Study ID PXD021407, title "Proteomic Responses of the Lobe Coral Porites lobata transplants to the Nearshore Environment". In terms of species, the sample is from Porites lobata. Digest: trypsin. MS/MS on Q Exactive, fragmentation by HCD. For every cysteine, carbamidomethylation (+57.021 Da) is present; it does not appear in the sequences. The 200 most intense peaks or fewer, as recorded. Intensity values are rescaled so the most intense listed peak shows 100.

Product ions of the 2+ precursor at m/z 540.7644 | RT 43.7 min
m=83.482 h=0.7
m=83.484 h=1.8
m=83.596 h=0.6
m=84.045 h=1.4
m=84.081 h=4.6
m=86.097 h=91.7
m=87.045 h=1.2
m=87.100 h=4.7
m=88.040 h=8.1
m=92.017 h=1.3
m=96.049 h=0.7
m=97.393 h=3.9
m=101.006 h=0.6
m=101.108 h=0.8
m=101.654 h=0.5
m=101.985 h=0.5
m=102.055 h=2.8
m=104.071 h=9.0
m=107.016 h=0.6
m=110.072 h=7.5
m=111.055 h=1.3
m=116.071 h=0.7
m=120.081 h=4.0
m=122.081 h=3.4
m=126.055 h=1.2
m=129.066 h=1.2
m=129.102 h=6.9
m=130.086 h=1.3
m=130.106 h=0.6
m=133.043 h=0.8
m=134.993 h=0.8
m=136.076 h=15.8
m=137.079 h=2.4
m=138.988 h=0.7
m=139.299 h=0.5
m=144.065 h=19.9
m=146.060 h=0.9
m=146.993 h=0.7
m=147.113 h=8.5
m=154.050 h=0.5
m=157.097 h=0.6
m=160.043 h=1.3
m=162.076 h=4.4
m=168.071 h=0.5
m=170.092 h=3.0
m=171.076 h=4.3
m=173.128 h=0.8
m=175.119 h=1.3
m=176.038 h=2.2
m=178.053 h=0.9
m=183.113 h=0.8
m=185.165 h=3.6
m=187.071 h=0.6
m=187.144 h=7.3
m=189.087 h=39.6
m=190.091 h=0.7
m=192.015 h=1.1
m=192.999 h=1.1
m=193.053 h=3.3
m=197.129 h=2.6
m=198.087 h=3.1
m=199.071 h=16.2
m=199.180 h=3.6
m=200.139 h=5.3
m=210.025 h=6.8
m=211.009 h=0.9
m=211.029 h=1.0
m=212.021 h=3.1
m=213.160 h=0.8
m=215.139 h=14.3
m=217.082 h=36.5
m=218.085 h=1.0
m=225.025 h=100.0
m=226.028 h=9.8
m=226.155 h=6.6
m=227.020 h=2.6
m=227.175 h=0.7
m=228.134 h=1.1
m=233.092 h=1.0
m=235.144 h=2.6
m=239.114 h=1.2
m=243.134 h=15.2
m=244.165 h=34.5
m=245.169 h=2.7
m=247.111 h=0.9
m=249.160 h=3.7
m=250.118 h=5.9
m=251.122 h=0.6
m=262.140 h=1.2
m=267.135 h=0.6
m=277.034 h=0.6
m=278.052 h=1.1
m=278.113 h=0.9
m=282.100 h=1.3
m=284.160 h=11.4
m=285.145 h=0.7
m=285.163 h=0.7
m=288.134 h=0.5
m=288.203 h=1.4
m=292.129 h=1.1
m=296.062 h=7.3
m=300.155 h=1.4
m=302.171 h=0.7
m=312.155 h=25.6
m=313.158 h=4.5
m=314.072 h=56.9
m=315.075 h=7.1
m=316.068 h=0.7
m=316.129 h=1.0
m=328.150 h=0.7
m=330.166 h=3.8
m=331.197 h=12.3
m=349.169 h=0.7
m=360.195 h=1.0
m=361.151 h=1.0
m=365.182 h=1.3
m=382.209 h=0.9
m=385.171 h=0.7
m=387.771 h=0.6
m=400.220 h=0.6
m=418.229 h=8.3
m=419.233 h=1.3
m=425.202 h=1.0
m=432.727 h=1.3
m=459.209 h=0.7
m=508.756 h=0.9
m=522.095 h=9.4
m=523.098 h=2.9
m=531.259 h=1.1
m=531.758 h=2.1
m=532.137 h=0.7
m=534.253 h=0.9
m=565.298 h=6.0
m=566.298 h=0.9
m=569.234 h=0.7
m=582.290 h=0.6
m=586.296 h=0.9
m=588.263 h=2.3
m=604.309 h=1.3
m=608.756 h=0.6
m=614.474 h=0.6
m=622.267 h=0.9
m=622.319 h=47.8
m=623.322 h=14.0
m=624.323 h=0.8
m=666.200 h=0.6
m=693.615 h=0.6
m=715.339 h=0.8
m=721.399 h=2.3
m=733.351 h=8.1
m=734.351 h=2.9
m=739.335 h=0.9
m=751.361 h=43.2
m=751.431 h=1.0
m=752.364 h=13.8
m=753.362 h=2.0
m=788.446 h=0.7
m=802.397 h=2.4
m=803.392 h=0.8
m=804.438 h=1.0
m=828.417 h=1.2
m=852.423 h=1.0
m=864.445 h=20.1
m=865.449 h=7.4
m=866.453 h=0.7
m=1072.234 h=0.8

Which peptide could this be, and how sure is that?
DTLEGFSSPK - 99%

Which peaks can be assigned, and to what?
m/z 147.113: y(1)
m/z 244.165: y(2)
m/z 331.197: y(3)
m/z 418.229: y(4)
m/z 565.298: y(5)
m/z 622.319: y(6)
m/z 751.361: y(7)
m/z 864.445: y(8)
m/z 432.727: y(8)++
m/z 217.082: b(2)
m/z 330.166: b(3)
m/z 459.209: b(4)
m/z 129.102: y(1)-H2O
m/z 130.086: y(1)-NH3
m/z 226.155: y(2)-H2O
m/z 400.220: y(4)-H2O
m/z 604.309: y(6)-H2O
m/z 733.351: y(7)-H2O
m/z 199.071: b(2)-H2O
m/z 312.155: b(3)-H2O
m/z 88.040: a(1)
m/z 189.087: a(2)
m/z 302.171: a(3)
m/z 531.758: precursor-H2O++
m/z 187.071: int EG
m/z 187.144: int TL-CO
m/z 197.129: int TL-H2O
m/z 215.139: int TL
m/z 243.134: int LE
m/z 292.129: int GFS
m/z 300.155: int LEG
m/z 84.045: immonium E-H2O
m/z 84.081: immonium K-NH3
m/z 86.097: immonium L/I
m/z 101.108: immonium K
m/z 102.055: immonium E
m/z 120.081: immonium F
m/z 87.100: immonium L/I isotope
m/z 130.106: y(1)-H2O isotope
m/z 190.091: a(2) isotope
m/z 218.085: b(2) isotope
m/z 245.169: y(2) isotope
m/z 313.158: b(3)-H2O isotope
m/z 419.233: y(4) isotope
m/z 566.298: y(5) isotope
m/z 623.322: y(6) isotope
m/z 624.323: y(6) 2nd isotope
m/z 734.351: y(7)-H2O isotope
m/z 752.364: y(7) isotope
m/z 753.362: y(7) 2nd isotope
m/z 865.449: y(8) isotope
m/z 866.453: y(8) 2nd isotope

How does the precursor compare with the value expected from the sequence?
Computed m/z 540.7640, giving +0.7 ppm error.

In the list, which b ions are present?
b2, b3 and b4.

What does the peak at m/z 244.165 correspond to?
You are looking at y(2) at m/z 244.165, which corresponds to the last 2 residues (PK), charge 1+.